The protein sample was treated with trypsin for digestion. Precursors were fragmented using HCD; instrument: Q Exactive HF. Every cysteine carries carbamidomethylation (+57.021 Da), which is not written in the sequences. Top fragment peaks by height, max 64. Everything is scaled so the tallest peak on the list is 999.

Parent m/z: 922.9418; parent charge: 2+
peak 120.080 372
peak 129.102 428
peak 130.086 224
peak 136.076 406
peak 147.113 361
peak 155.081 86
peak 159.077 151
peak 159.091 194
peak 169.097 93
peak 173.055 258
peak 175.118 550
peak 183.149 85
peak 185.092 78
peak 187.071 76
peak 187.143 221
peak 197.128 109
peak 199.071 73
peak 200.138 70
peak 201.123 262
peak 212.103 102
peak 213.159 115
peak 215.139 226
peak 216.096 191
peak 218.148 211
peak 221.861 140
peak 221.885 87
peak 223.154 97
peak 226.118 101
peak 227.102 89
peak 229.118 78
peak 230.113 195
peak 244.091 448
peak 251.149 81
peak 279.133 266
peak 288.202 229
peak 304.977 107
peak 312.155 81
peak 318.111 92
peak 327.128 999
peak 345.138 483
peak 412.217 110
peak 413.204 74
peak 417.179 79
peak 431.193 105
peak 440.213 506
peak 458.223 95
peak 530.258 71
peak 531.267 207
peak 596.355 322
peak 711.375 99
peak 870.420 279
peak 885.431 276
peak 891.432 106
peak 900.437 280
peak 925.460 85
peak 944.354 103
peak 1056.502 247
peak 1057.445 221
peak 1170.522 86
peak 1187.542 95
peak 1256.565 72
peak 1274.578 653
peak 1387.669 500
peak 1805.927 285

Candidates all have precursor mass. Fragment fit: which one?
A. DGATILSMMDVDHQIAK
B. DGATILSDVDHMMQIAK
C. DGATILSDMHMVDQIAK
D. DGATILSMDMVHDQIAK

The answer is DGATILSMMDVDHQIAK, option A. For the b and y ions, the match counts are 13 for A, 9 for B, 9 for C and 11 for D.

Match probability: 0.99
Peaks accounted for: 147.113 y1, 218.148 y2, 596.355 y5, 711.375 y6, 925.460 y8, 1056.502 y9, 1187.542 y10, 1274.578 y11, 1387.669 y12, 173.055 b2, 244.091 b3, 345.138 b4, 458.223 b5, 129.102 y1-H2O, 130.086 y1-NH3, 200.138 y2-H2O, 201.123 y2-NH3, 1170.522 y10-NH3, 1256.565 y11-H2O, 327.128 b4-H2O, 440.213 b5-H2O, 216.096 a3, 187.143 internal TI-CO, 197.128 internal TI-H2O, 212.103 internal GAT-H2O, 215.139 internal TI, 230.113 internal GAT